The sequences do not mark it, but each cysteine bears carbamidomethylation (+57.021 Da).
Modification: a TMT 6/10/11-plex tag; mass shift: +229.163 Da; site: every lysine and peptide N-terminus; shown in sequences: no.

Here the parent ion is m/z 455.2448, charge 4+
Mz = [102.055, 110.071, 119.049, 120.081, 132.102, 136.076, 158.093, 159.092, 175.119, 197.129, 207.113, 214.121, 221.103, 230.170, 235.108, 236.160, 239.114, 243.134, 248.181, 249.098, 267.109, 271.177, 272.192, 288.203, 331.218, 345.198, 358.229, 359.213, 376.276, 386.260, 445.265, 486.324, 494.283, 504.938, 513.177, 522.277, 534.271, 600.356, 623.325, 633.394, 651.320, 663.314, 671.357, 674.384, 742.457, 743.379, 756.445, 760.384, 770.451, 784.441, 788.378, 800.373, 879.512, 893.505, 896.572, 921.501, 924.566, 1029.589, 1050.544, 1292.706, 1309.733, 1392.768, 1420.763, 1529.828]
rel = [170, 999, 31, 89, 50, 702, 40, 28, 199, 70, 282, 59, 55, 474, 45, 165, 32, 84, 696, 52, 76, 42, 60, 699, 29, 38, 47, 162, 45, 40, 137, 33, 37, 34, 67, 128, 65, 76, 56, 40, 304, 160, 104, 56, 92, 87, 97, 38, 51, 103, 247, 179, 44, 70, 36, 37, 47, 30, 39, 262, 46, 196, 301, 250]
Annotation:
- y1 +L, 132.102
- b1 +E, 359.213
- b2 +Y, 522.277
- b3 +E, 651.320
- b4 +H, 788.378
- b6 +FK, 1292.706
- b7 +Q, 1420.763
- y2-H2O, 243.134
- a1, 331.218
- a2, 494.283
- a3, 623.325
- a4, 760.384
- a7, 1392.768
- int FKQ, 633.394
- int HFKQ, 770.451
- imm(E), 102.055
- imm(H), 110.071
- imm(F), 120.081
- imm(Y), 136.076
- intact tag, 230.170
Sequences that fit:
1. EYEHFKQHEL - secure
PTMs: only the fixed ones; Elemental formula: C78[13C]8H126N18[15N]2O23; Error: -0.7 ppm; Explained intensity: 49%; Specificity: one end was not made by the enzyme

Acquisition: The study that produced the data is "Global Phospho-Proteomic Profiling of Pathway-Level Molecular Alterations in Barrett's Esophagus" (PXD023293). organism=Homo sapiens. Proteins were subjected to digestion with trypsin. The mass spectrometer used for acquisition was Q Exactive HF-X. Peaks come from MaxQuant's processed lists, in which most multiply charged fragments are given as 1+.